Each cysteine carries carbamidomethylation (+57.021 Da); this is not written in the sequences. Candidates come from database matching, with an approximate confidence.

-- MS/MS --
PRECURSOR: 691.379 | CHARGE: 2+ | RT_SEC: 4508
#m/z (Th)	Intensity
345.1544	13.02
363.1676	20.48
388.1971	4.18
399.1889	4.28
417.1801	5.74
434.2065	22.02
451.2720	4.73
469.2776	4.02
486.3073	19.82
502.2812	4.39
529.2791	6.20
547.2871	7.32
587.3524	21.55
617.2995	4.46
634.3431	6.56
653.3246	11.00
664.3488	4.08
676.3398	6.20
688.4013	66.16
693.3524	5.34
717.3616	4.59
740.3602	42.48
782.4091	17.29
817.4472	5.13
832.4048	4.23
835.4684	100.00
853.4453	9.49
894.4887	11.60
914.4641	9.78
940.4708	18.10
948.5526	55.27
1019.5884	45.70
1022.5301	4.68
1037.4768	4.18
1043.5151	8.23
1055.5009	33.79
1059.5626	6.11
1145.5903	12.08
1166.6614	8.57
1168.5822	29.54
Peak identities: 345.1544 (b3-H2O), 363.1676 (b3), 417.1801 (b4-NH3), 434.2065 (b4), 469.2776 (y4-NH3), 486.3073 (y4), 529.2791 (b5-H2O), 547.2871 (b5), 587.3524 (y5), 688.4013 (y6), 835.4684 (y7), 948.5526 (y8), 1019.5884 (y9), 1166.6614 (y10)
Candidate sequences:
1. NTFALFTTPLTR | 0.99
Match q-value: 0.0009

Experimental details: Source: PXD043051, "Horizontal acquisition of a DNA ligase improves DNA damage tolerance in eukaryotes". In terms of species, the sample is from Adineta vaga. Experimental condition: material: whole animal soluble protein extract. Protein digestion was performed with trypsin. Spectrometer: timsTOF Pro.